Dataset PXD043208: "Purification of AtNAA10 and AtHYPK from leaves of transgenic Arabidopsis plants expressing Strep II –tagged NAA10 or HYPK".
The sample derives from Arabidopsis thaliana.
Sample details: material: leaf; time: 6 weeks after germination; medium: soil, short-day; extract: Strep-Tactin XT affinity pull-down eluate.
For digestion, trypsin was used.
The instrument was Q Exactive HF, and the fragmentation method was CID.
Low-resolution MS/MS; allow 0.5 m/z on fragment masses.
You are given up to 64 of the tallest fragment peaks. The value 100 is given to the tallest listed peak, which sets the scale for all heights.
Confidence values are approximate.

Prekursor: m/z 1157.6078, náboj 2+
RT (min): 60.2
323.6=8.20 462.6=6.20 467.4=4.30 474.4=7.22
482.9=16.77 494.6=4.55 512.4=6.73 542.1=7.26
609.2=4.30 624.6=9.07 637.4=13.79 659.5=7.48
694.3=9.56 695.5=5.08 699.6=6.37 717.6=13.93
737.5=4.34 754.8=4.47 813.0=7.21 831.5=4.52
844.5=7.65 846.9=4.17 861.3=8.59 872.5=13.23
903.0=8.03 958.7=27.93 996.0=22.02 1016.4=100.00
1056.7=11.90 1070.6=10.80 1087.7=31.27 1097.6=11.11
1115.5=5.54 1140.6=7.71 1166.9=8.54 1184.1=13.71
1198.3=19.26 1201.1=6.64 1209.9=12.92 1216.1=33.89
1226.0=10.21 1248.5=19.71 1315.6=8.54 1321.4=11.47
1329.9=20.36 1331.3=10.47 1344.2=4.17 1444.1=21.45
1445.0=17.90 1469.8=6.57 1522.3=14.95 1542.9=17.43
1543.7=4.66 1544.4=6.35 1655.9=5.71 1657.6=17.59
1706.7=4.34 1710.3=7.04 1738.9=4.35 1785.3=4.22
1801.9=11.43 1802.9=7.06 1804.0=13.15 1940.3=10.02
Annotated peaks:
- y(4), 474.4
- b(5), 512.4
- b(6), 659.5
- y(6)-17, 699.6
- y(8), 958.7
- y(17)^2, 1016.4
- y(9)-17 or b(19)^2, 1070.6
- y(9), 1087.7
- b(10)-17, 1097.6
- y(11), 1329.9
- b(13), 1469.8
- y(13), 1542.9
- y(13) M+1, 1543.7
- y(14), 1655.9
- b(17), 1940.3
Proposed peptide: PADVEFIVNELEIEKNVAER
Assignment confidence: 99%
Theoretical neutral mass: 2313.1852 Da
Intensity explained: 35%
Bond coverage: 10 of 19
Specificity: one end was not made by the enzyme
Residues the ladder does not order: P1-D3, V4-E5, V8-N9, E10-L11, E14-N16, A18-R20